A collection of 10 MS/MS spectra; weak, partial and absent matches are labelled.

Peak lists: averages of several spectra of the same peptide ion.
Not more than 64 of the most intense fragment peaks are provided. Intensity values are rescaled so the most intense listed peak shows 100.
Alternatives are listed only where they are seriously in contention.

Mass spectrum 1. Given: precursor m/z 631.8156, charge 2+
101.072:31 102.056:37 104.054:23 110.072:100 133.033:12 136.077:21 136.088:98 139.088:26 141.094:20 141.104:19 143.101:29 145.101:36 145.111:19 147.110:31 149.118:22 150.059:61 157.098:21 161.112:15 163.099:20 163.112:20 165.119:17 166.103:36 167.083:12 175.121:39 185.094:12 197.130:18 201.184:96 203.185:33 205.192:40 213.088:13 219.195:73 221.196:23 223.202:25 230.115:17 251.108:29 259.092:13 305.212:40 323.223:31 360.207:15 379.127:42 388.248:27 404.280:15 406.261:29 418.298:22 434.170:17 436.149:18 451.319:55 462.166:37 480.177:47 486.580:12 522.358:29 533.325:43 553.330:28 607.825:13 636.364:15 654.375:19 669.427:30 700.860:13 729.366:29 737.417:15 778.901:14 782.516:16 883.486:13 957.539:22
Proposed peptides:
* (+304.21)-TFTTQETM: strong
Modified residues: an iTRAQ 8-plex tag on the N-terminus | Calculated mass: 1261.6167 Da | Bonds covered: 6 of 7 | Protein: Glucose-6-phosphate isomerase (pgi, P0A6T1) | Residues whose order the peaks leave open: T4-Q5
Peak labels:
y1 150.059
y2 251.108
b1 406.261
b2 553.330
b3 654.375
b5 883.486
b3-H2O 636.364
b4-H2O 737.417
imm(Q) 101.072
imm(E) 102.056
imm(M) 104.054
tag ion 305.212

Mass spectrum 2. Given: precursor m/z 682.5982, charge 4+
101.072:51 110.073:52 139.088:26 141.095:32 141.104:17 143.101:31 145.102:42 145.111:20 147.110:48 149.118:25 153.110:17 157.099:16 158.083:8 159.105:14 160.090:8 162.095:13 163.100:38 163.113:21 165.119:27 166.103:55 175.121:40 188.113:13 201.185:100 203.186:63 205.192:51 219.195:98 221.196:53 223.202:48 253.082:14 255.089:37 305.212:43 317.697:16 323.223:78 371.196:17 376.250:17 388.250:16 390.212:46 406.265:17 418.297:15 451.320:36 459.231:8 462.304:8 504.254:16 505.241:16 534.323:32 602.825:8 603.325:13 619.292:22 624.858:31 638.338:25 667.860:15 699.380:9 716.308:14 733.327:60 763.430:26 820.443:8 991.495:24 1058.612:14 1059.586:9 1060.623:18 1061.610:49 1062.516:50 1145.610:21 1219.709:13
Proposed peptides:
* (+304.21)-TQTQLQQQHLENQINNN(+0.98)SQR: moderate
* (+304.21)-TQTQLQQQHLENQINN(+0.98)NSQR: very weak
Localization is not certain.
Protein: Uncharacterized protein YhhA (yhhA, P0ADX7)
Peak labels (first sequence):
y1 175.121
y3 390.212
y4 505.241
y5 619.292
y6 733.327
b1 406.265
b2 534.323
b4 763.430
b9^2 699.380
b11^2 820.443
y6-NH3 716.308
imm(Q) 101.072
imm(H) 110.073
tag ion 305.212

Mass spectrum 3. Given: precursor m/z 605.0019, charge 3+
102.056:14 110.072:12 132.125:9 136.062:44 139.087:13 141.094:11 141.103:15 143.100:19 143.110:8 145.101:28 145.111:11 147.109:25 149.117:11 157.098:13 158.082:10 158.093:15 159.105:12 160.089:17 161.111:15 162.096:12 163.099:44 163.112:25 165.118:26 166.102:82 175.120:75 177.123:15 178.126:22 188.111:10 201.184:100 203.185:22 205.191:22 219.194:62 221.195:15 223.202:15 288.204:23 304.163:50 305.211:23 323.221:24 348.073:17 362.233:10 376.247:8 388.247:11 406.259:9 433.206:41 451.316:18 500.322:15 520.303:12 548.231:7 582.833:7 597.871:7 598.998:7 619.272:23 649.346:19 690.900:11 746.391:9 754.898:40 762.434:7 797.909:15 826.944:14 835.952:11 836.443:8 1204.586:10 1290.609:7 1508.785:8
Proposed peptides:
* (+304.21)-TNELK(+304.21)ADEER: very strong
Modified residues: an iTRAQ 8-plex tag on the N-terminus and an iTRAQ 8-plex tag on K5 | Calculated mass: 1811.9839 Da | Bonds covered: 9 of 9 | Protein: Trigger factor (tig, P0A850) | Residues whose order the peaks leave open: none
Peak labels:
y1 175.120
y2 304.163
y3 433.206
y4 548.231
y5 619.272
y7^2 582.833
b1 406.259
b2 520.303
b3 649.346
b4 762.434
b5^2 597.871
b7^2 690.900
y1-NH3 158.093
parent-H2O^3 598.998
imm(E) 102.056
tag ion 305.211

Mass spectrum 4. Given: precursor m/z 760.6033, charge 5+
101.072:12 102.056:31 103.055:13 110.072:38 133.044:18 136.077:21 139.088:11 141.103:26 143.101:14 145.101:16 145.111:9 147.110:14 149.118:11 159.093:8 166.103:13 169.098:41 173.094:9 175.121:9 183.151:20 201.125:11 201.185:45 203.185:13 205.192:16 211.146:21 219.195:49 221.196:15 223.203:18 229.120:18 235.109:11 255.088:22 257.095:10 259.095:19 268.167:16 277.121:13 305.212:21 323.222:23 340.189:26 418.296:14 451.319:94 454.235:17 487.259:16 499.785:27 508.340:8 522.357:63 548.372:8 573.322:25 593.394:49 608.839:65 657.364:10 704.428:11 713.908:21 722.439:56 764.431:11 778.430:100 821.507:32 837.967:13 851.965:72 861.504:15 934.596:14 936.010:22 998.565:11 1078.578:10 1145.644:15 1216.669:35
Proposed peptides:
* (+304.21)-LDGASLHFAPLEFPAVADFEC(+57.02)TTALVEAAK(+304.21): very strong
Modified residues: an iTRAQ 8-plex tag on the N-terminus, carbamidomethylation on C21 and an iTRAQ 8-plex tag on K30 | Calculated mass: 3797.9800 Da | Bonds covered: 17 of 29 | Protein: Uridine phosphorylase (udp, P12758) | Residues whose order the peaks leave open: D2-L6, P14-A15, V16-D18, F19-A24
Peak labels:
y1 451.319
y2 522.357
y3 593.394
y4 722.439
y5 821.507
y6 934.596
b1 418.296
b6 861.504
b7 998.565
b7^2 499.785
b8^2 573.322
b9 1216.669
b9^2 608.839
b10^2 657.364
b11^2 713.908
b12^2 778.430
b13^2 851.965
b15^2 936.010
b18^2 1078.578
y4-H2O 704.428
internal-AP-CO 141.103
internal-TA-CO 145.101
internal-AP 169.098
internal-TA 173.094
internal-PL-CO 183.151
internal-SL 201.125
internal-PL 211.146
internal-VE 229.120
internal-PAV 268.167
internal-EF 277.121
internal-PLE 340.189
internal-PAVAD 454.235
internal-PLEF 487.259
imm(E) 102.056
imm(H) 110.072
imm(C(cam)) 133.044
tag ion 305.212

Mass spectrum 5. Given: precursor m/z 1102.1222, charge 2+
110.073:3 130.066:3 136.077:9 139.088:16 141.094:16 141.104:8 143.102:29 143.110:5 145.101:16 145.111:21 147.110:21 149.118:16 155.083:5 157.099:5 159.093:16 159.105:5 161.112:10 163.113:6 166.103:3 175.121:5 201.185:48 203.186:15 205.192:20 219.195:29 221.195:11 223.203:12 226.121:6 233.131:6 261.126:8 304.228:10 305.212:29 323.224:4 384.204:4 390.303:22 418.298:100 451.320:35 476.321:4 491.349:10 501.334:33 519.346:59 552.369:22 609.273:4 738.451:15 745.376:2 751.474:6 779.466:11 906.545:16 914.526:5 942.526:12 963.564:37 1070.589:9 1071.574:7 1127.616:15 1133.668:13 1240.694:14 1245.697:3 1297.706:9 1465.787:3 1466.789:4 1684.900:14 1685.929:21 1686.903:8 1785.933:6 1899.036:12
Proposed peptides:
* (+304.21)-LTPYYQGIGPAWTK(+304.21): very strong
Modified residues: an iTRAQ 8-plex tag on the N-terminus and an iTRAQ 8-plex tag on K14 | Calculated mass: 2202.2298 Da | Bonds covered: 11 of 13 | Protein: Aerobic glycerol-3-phosphate dehydrogenase (glpD, P13035) | Residues whose order the peaks leave open: P3-Y4, P10-A11
Peak labels:
y1 451.320
y2 552.369
y3 738.451
y5 906.545
y6 963.564
y8 1133.668
y12 1684.900
y13 1785.933
b1 418.298
b2 519.346
b4 779.466
b5 942.526
b6 1070.589
b7 1127.616
b8 1240.694
b9 1297.706
b11 1465.787
b2-H2O 501.334
a1 390.303
a2 491.349
a4 751.474
a5 914.526
internal-GP 155.083
internal-GPA 226.121
internal-PY-CO 233.131
internal-PY 261.126
internal-PYYQG 609.273
imm(Y) 136.077
imm(W) 159.093
tag ion 305.212
b11 isotope 1466.789
y12 isotope 1685.929

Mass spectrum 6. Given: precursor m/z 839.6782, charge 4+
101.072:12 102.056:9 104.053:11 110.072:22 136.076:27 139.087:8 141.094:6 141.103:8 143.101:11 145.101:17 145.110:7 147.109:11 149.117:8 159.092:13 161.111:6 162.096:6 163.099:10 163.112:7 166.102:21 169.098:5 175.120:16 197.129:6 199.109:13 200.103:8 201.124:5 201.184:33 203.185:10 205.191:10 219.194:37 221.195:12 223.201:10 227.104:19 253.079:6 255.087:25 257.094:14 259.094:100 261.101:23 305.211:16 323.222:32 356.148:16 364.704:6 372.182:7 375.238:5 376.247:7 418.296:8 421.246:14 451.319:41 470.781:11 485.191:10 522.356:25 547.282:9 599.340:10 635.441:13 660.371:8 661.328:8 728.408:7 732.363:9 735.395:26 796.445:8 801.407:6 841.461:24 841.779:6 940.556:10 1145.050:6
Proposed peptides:
* (+304.21)-NATHLVWATGGGMVPEEEMN(+0.98)QYLAK(+304.21): strong
Modified residues: an iTRAQ 8-plex tag on the N-terminus, deamidation on N20 and an iTRAQ 8-plex tag on K25 | Calculated mass: 3354.6838 Da | Bonds covered: 8 of 24 | Residues whose order the peaks leave open: N1-H4, W7-A8, T9-G12, M13-Y22
Peak labels:
y1 451.319
y2 522.356
y3 635.441
b4 728.408
b4^2 364.704
b5^2 421.246
b6 940.556
b6^2 470.781
b8^2 599.340
b12^2 735.395
internal-PEE 356.148
internal-PEEE 485.191
imm(Q) 101.072
imm(E) 102.056
imm(M) 104.053
imm(H) 110.072
imm(Y) 136.076
imm(W) 159.092
tag ion 305.211

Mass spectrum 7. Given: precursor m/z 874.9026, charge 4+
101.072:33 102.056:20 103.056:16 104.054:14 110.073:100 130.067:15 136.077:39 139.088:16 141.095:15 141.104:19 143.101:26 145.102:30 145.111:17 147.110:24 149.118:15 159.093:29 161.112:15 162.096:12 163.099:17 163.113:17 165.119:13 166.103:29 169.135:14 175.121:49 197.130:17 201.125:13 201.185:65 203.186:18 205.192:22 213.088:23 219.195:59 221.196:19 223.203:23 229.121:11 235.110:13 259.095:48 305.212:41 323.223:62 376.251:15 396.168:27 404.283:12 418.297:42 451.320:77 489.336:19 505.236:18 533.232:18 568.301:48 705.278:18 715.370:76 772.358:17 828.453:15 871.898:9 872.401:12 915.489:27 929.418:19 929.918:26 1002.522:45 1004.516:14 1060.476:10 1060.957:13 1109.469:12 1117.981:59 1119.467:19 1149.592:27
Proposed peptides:
* (+304.21)-Q(-17.03)FHHGDGQSFNAEDFDDIFSSIFGQHAR: strong
Modified residues: an iTRAQ 8-plex tag on the N-terminus and cyclisation to pyroglutamate on Q1 | Calculated mass: 3495.5811 Da | Bonds covered: 11 of 27 | Protein: Curved DNA-binding protein (cbpA, P36659) | Residues whose order the peaks leave open: Q1-E13, F15-D16, G24-A27
Peak labels:
y1 175.121
y5 568.301
y6 715.370
y7 828.453
y8 915.489
y9 1002.522
y10 1149.592
b13^2 871.898
b14^2 929.418
b16^2 1060.476
b17^2 1117.981
b17-NH3^2 1109.469
imm(Q) 101.072
imm(E) 102.056
imm(H) 110.073
tag ion 305.212
b13^2 isotope 872.401
b14^2 isotope 929.918

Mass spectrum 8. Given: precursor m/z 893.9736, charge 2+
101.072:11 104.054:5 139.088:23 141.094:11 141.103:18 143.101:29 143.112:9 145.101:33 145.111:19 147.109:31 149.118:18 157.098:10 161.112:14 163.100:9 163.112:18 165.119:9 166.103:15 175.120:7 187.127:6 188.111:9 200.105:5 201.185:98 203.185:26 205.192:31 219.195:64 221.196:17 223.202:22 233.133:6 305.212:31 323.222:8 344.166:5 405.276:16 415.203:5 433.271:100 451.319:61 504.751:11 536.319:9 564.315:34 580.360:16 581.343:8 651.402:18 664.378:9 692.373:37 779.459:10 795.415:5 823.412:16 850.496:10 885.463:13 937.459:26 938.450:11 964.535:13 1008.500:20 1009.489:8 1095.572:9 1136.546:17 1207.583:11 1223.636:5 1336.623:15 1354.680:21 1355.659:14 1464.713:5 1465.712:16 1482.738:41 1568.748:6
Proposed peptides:
* (+304.21)-QMQMNAQAEK(+304.21): very strong
Modified residues: an iTRAQ 8-plex tag on the N-terminus and an iTRAQ 8-plex tag on K10 | Calculated mass: 1785.9327 Da | Bonds covered: 9 of 9 | Protein: Outer membrane protein assembly factor BamD (bamD, P0AC02) | Residues whose order the peaks leave open: none
Peak labels:
y1 451.319
y2 580.360
y3 651.402
y4 779.459
y5 850.496
y6 964.535
y7 1095.572
y8 1223.636
y9 1354.680
b1 433.271
b2 564.315
b3 692.373
b4 823.412
b5 937.459
b6 1008.500
b7 1136.546
b8 1207.583
b9 1336.623
a1 405.276
a2 536.319
a3 664.378
a4 795.415
parent-NH3^2 885.463
imm(Q) 101.072
imm(M) 104.054
tag ion 305.212
b5 isotope 938.450
b6 isotope 1009.489

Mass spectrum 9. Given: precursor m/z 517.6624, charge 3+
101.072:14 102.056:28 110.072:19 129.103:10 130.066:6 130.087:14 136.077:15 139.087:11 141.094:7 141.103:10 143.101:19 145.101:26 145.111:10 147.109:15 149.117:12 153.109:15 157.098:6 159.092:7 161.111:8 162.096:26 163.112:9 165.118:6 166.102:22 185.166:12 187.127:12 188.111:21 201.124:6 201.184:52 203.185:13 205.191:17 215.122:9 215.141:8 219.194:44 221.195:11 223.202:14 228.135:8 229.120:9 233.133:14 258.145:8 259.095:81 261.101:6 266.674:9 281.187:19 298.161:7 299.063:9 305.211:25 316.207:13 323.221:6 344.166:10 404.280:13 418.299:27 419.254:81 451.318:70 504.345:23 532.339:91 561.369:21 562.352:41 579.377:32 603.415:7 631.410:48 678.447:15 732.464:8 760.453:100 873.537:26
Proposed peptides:
* (+304.21)-NLVELVQK(+304.21): very strong
Modified residues: an iTRAQ 8-plex tag on the N-terminus and an iTRAQ 8-plex tag on K8 | Calculated mass: 1549.9653 Da | Bonds covered: 7 of 7 | Protein: HTH-type transcriptional regulatory protein TyrR (tyrR, P07604) | Residues whose order the peaks leave open: none
Peak labels:
y1 451.318
y2 579.377
y3 678.447
b1 419.254
b2 532.339
b3 631.410
b4 760.453
b5 873.537
y2-H2O 561.369
y2-NH3 562.352
a2 504.345
a3 603.415
a4 732.464
imm(Q) 101.072
imm(E) 102.056
tag ion 305.211

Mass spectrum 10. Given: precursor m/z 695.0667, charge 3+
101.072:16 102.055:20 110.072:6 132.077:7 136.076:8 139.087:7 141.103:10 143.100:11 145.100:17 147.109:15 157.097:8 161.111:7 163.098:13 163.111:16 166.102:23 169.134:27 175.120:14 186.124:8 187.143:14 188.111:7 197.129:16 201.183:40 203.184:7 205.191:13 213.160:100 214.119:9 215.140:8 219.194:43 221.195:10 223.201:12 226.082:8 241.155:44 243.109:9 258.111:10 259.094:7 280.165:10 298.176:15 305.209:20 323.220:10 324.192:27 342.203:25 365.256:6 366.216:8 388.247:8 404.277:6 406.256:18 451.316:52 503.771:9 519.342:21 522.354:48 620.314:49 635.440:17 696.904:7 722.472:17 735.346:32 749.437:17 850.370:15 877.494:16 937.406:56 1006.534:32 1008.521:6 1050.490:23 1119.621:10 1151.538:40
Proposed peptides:
* (+304.21)-TITEQEINQSLAK(+304.21): very strong
Modified residues: an iTRAQ 8-plex tag on the N-terminus and an iTRAQ 8-plex tag on K13 | Calculated mass: 2082.1782 Da | Bonds covered: 10 of 12 | Protein: Uncharacterized lipoprotein YceB (yceB, P0AB26) | Residues whose order the peaks leave open: T3-E4, N8-Q9
Peak labels:
y1 451.316
y2 522.354
y3 635.440
y4 722.472
b1 406.256
b2 519.342
b4 749.437
b5 877.494
b6 1006.534
b7 1119.621
imm(Q) 101.072
imm(E) 102.055
tag ion 305.209

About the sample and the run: The analysed material came from Escherichia coli. Which fragmentation method? HCD.